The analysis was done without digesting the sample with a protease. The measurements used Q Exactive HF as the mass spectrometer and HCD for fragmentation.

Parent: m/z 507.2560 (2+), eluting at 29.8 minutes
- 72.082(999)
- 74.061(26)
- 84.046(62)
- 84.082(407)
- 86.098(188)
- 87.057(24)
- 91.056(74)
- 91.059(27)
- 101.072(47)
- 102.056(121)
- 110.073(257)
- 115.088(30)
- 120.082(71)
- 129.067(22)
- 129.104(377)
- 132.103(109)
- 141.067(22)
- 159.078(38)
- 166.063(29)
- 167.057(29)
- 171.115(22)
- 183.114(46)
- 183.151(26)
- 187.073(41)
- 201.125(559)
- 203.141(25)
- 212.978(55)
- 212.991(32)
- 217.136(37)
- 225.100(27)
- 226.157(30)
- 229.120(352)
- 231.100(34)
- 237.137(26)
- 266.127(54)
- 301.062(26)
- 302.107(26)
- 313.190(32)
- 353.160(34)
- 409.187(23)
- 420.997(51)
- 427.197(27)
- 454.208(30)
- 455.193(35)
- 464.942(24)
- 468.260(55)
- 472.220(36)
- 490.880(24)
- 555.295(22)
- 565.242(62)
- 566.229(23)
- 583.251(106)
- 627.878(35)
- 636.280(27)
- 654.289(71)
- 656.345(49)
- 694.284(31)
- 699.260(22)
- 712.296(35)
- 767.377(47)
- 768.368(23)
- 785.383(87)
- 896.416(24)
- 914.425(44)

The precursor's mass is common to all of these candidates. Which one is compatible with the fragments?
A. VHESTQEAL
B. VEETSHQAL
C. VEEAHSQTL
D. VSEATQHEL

Candidate B.

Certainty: 99%
Ions assigned:
y1 +L	132.10
y2 +A	203.14
y4 +HQ	468.26
y5 +S	555.30
y6 +T	656.35
y7 +E	785.38
y8 +E	914.43
b2 +VE	229.12
y3-18	313.19
y7-18	767.38
y7-17	768.37
y8-18	896.42
a2	201.13
SH internal	225.10
ET internal	231.10
HQ internal	266.13
SHQ internal	353.16
TSHQ internal	454.21
ETSH internal	455.19
V immonium	72.08
T immonium	74.06
E-18 immonium	84.05
L/I immonium	86.10
Q immonium	101.07
E immonium	102.06
H immonium	110.07